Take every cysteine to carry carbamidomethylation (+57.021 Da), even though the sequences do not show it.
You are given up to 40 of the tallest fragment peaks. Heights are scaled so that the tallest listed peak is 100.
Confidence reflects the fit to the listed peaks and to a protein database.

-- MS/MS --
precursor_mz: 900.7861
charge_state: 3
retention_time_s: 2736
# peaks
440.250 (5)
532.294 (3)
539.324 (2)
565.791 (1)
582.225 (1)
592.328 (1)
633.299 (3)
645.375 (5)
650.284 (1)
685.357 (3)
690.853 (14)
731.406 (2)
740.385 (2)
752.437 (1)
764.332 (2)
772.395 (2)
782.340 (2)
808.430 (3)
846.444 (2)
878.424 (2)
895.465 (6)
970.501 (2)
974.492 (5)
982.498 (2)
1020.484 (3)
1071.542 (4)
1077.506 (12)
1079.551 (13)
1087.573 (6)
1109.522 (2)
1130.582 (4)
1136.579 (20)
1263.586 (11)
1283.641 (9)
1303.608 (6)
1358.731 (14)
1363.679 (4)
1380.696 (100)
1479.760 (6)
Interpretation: STFDMSLPTQIVPFGPSSYLSAQAR
Estimated confidence: high
Competing matches: n/a
Modified residues: none; Molecular formula: C121H186N30O38S; Monoisotopic mass: 2699.3265 Da; Share of listed intensity explained: 68%; Bonds covered: 11 of 24; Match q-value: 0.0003; Order not shown by the fragments: S1-M5, S6-L7, P8-I11, L20-R25
Matched peaks: 645.375: y6 | 808.430: y7 | 895.465: y8 | 982.498: y9 | 1079.551: y10 | 1136.579: y11 | 1283.641: y12 | 1380.696: y13 | 690.853: y13++ | 1479.760: y14 | 740.385: y14++ | 582.225: b5 | 782.340: b7 | 1363.679: y13-NH3 | 764.332: b7-H2O | 440.250: int. LPTQ | 539.324: int. PTQIV

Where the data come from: Sample from Arabidopsis thaliana. Recorded for this sample: strain: Col-0; time: 2.5 weeks growth; medium: soil, 16 hour photoperiod. Digestion protease: trypsin. Data acquired on Q Exactive.